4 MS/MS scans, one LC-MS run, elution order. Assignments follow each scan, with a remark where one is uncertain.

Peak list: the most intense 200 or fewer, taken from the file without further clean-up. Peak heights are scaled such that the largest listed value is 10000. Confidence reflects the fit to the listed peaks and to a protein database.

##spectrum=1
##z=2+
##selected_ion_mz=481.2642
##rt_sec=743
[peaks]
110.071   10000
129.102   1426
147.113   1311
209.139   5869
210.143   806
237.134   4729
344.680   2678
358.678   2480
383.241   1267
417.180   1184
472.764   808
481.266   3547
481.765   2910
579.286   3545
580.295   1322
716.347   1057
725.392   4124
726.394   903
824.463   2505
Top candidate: HVINDHVK
Match probability: 90%
PTMs: none | Residues the ladder does not order: I3-D5
Explained peaks:
mz,ion
110.071,immonium H
129.102,y1-H2O
147.113,y1
209.139,a2
210.143,a2 iso1
237.134,b2
358.678,b6^2
383.241,y3
481.266,precursor^2
481.765,precursor^2 iso1
579.286,b5
716.347,b6
725.392,y6
726.394,y6 iso1
824.463,y7

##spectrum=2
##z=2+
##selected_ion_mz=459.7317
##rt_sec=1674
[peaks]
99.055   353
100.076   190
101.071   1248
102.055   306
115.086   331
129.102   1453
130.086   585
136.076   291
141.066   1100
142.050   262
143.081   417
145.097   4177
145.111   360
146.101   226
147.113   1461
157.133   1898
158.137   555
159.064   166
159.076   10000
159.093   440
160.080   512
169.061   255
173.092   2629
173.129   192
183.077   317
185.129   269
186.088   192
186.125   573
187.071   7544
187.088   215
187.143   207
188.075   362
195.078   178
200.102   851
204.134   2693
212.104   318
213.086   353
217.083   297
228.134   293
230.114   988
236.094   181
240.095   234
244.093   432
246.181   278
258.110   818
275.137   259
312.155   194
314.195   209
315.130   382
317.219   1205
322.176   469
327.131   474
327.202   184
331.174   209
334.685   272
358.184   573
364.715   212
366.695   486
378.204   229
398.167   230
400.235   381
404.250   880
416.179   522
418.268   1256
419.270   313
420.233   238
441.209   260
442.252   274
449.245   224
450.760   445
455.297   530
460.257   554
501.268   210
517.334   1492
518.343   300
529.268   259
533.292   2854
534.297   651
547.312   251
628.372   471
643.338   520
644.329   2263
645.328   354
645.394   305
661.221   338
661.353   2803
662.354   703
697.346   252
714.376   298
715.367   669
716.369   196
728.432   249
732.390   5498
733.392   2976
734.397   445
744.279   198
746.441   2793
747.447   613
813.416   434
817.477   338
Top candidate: DAAQDTLGK
Match probability: 98%
PTMs: none | Residues the ladder does not order: D1-A2
Explained peaks:
mz,ion
101.071,immonium Q
115.086,int AA-CO
129.102,y1-H2O
130.086,y1-NH3
143.081,int AA
147.113,y1
159.076,a2
160.080,a2 iso1
169.061,b2-H2O
186.125,y2-H2O
187.071,b2
188.075,b2 iso1
200.102,int AQ
204.134,y2
217.083,int DT
230.114,a3
240.095,b3-H2O
244.093,int QD
258.110,b3
315.130,int AQD
317.219,y3
322.176,y6-H2O^2
358.184,y7-NH3^2
366.695,y7^2
416.179,int AQDT
418.268,y4
419.270,y4 iso1
533.292,y5
534.297,y5 iso1
643.338,y6-H2O
644.329,y6-NH3
645.328,y6-NH3 iso1
661.353,y6
662.354,y6 iso1
714.376,y7-H2O
715.367,y7-NH3
716.369,y7-NH3 iso1
732.390,y7
733.392,y7 iso1
734.397,y7 iso2

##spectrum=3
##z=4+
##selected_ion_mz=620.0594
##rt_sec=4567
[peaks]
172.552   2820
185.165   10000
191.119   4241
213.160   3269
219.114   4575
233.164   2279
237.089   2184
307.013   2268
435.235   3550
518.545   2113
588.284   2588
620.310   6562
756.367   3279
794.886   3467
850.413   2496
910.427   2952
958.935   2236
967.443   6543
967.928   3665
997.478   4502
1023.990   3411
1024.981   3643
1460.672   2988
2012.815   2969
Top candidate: VIAFIDTEKPNHDFGGDSVPYR
Match probability: 90%
PTMs: none | Residues the ladder does not order: V1-I2, A3-F4, D6-E8, P10-D13, G15-V19, P20-R22
Explained peaks:
mz,ion
185.165,a2
191.119,int AF-CO
213.160,b2
219.114,int AF
435.235,y3
794.886,y14^2
850.413,y8
958.935,y17-NH3^2
967.443,y17^2
997.478,y9
1023.990,y18^2
1460.672,y13

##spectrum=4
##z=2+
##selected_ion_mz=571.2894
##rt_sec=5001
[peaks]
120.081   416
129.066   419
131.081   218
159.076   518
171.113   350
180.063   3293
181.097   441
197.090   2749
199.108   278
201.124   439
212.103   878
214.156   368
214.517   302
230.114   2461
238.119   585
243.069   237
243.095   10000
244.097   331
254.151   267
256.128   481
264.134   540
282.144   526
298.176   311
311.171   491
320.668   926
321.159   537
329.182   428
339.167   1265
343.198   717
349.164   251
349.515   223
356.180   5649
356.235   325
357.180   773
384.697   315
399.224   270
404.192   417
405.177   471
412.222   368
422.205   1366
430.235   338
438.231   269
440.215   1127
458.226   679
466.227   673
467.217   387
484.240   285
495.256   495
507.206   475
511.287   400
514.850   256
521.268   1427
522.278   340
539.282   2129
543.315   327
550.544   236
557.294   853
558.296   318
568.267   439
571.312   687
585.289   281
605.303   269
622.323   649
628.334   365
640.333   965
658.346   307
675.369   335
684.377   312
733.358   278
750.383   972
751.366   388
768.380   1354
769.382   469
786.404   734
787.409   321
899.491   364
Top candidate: unknown

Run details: Species in the dataset: Ramazzottius varieornatus and Hypsibius exemplaris. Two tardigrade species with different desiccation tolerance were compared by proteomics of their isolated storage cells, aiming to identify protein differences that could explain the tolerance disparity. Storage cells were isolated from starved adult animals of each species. The sample: material: storage cells; treatment: starved 48 h. Digested with trypsin. The instrument was Orbitrap Exploris 480, and the fragmentation method was HCD.